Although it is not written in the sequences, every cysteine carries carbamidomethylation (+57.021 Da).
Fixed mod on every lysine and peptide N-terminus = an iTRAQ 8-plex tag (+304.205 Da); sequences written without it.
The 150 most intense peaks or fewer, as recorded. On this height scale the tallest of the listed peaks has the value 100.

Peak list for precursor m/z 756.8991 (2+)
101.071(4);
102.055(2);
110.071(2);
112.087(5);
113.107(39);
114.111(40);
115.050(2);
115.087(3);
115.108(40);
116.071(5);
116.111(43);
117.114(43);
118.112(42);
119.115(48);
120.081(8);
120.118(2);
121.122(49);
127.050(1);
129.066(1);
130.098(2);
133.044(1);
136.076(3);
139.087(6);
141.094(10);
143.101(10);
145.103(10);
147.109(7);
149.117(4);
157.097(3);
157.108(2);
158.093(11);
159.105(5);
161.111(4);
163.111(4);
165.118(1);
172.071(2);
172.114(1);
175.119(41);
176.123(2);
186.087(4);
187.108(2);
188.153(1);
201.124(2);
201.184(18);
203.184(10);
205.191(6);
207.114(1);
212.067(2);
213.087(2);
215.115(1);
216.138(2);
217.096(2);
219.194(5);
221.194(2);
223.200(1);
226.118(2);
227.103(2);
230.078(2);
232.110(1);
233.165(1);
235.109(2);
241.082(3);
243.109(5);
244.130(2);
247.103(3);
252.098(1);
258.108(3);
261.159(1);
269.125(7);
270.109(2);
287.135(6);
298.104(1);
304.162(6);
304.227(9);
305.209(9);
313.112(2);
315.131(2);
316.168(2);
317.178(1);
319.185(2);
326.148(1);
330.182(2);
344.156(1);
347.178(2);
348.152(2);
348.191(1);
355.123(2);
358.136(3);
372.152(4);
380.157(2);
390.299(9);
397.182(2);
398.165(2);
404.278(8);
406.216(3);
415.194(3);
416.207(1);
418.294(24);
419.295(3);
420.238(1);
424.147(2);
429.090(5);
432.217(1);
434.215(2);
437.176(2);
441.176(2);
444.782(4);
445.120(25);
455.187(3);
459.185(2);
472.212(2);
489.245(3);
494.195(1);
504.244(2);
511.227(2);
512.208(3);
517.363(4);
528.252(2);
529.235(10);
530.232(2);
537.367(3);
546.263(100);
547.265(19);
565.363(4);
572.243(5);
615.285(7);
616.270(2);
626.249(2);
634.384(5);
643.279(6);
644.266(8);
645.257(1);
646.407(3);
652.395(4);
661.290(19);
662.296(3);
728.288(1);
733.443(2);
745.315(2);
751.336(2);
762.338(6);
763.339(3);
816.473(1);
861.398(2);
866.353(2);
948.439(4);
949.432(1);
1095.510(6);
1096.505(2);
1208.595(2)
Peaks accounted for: y1+ +R = 175.119; y2+ +E = 304.162; y3+ +Q = 432.217; y4+ +G = 489.245; y5+ +G = 546.263; y6+ +N(deam) = 661.290; y7+ +T = 762.338; y8+ +V = 861.398; y9+ +S = 948.439; y10+ +F = 1095.510; b1+ +I = 418.294; b2+ +F = 565.363; b3+ +S = 652.395; y1-H2O+ = 157.108; y1-NH3+ = 158.093; y2-NH3+ = 287.135; y3-NH3+ = 415.194; y4-NH3+ = 472.212; y5-H2O+ = 528.252; y5-NH3+ = 529.235; y6-H2O+ = 643.279; y6-NH3+ = 644.266; y7-NH3+ = 745.315; b3-H2O+ = 634.384; a1+ = 390.299; a2+ = 537.367; int(GG) = 115.050; int(GQ) = 186.087; int(SV) = 187.108; int(VT) = 201.124; int(FS-CO) = 207.114; int(FS-H2O) = 217.096; int(N(deam)GG) = 230.078; int(FS) = 235.109; int(GGQ) = 243.109; int(QE) = 258.108; int(GQE) = 315.131; int(N(deam)GGQ) = 358.136; int(GGQE) = 372.152; Imm-Q = 101.071; Imm-E = 102.055; Imm-R-NH3 = 112.087; cleaved tag = 305.209; reporter ion = 113.107; reporter ion = 114.111; reporter ion = 115.108; reporter ion = 116.111; reporter ion = 117.114; reporter ion = 118.112; reporter ion = 119.115; reporter ion = 120.118; reporter ion = 121.122; y1+ isotope = 176.123; b1+ isotope = 419.295; y5-NH3+ isotope = 530.232; y5+ isotope = 547.265; y6+ isotope = 662.296; y7+ isotope = 763.339; y9+ isotope = 949.432; y10+ isotope = 1096.505
Proposed sequence: IFSVTN(deam)GGQER (0.99)
Formula: C58[13C]7H105N18[15N]O22
Monoisotopic mass: 1511.7887 Da
Error: -3.3 ppm
Observed mass: 1511.784 Da
Residues whose order the peaks leave open: none

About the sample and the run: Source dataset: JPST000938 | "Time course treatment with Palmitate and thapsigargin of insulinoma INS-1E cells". Sample organism: Rattus rattus. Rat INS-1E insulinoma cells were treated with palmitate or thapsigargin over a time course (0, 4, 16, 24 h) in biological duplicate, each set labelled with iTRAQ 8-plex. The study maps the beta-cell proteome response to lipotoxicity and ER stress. Sample details: material: INS-1E insulinoma cells; strain: INS-1E. Proteins were subjected to digestion with trypsin. The instrument in this experiment was LTQ Orbitrap Velos; ions were fragmented by HCD.